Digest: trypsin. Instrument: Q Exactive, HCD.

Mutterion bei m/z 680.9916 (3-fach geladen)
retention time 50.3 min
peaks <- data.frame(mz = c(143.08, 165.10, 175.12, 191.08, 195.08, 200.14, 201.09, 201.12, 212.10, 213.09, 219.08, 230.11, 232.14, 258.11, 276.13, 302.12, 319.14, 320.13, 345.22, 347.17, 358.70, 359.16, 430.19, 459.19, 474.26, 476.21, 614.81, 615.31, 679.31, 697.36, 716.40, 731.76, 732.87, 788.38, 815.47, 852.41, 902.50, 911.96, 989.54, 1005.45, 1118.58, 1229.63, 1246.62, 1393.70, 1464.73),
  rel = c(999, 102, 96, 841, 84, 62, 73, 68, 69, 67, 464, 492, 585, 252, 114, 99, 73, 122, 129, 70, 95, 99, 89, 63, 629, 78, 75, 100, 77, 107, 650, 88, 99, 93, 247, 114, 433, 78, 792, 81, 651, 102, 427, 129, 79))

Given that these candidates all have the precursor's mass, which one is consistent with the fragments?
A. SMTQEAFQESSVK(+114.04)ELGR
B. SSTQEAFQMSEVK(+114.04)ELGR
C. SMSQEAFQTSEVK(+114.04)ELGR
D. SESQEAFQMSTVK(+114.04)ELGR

A, that is, SMTQEAFQESSVK(+114.04)ELGR. Tally of matched b and y ions: 18 for A, 7 for B, 9 for C and 7 for D.

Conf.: high
Peaks accounted for:
191.08 a2
989.54 y8
1118.58 y9
716.40 y5
474.26 y4
232.14 y2
230.11 int. TQ
219.08 b2
902.50 y7
1246.62 y10
258.11 int. QE
815.47 y6
345.22 y3
1393.70 y11
320.13 b3
276.13 int. FQ
852.41 y14-H2O++
697.36 y11++
615.31 y10-NH3++
359.16 int. TQE
732.87 y12++
302.12 b3-H2O
175.12 y1
358.70 y5++
788.38 y13-H2O++
430.19 int. TQEA
1464.73 y12
476.21 int. QEAF
911.96 y15++
614.81 y10-H2O++
201.09 int. EA
347.17 int. AFQ
212.10 int. TQ-H2O